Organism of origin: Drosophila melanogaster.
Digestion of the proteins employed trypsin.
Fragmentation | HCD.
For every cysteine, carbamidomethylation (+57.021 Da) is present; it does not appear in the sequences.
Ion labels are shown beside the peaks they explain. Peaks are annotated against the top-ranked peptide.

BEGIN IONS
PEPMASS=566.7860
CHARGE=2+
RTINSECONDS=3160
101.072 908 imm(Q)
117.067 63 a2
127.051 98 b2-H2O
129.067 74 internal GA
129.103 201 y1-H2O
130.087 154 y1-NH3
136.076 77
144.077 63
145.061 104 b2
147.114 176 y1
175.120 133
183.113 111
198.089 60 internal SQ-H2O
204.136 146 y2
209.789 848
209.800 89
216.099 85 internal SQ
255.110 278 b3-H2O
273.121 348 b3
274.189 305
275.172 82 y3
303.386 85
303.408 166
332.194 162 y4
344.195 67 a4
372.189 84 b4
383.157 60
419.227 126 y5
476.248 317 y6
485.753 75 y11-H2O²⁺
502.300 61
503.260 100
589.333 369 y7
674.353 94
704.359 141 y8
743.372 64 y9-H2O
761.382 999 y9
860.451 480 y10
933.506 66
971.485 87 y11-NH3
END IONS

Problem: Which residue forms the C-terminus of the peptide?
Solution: Lysine, i.e. K.

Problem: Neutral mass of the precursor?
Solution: Subtract 1.00728 from the m/z and multiply the result by 2: 1131.557 Da.

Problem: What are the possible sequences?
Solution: GSQVGDLGSGAGK (confident, 99%)

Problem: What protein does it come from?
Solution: ATP synthase F1 subunit epsilon (CG13551, Q8SYU1), residues 23 to 35; the same sequence is also encoded elsewhere (other genes: 1).